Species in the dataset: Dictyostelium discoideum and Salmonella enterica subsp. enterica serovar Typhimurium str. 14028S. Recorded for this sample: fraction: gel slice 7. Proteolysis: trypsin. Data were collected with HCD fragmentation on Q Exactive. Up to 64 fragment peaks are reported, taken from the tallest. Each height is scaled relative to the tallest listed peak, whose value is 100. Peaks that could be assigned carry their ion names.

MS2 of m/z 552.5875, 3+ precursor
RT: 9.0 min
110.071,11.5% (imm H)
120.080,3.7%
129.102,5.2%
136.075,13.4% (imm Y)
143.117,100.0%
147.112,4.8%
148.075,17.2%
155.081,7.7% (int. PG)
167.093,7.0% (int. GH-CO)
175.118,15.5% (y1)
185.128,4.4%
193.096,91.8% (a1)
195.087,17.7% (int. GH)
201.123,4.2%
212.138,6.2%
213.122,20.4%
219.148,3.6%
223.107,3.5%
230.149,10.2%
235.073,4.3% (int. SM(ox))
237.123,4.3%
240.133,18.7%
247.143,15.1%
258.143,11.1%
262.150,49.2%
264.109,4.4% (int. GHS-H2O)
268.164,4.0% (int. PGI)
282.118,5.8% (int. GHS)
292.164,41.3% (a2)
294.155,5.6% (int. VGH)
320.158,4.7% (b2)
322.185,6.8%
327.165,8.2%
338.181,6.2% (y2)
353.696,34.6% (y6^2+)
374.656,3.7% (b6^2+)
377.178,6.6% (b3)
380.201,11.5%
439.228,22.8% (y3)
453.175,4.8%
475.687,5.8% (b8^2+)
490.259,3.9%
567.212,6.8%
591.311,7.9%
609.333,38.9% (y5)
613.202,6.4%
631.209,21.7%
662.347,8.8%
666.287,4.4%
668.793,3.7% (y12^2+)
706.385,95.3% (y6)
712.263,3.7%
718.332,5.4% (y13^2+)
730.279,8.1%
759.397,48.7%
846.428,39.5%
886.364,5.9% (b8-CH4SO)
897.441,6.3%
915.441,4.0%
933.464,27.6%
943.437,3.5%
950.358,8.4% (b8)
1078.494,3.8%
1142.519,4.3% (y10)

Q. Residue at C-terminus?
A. Arginine (R).

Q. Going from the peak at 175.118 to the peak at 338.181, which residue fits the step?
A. The interval measures 163.063 and matches tyrosine (Y), residue mass 163.063.

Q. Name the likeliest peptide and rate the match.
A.
1) (cam)-YVGHSM(ox)SDPGITYR (confidence 0.85)

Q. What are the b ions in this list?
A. b2, b3, b6 and b8.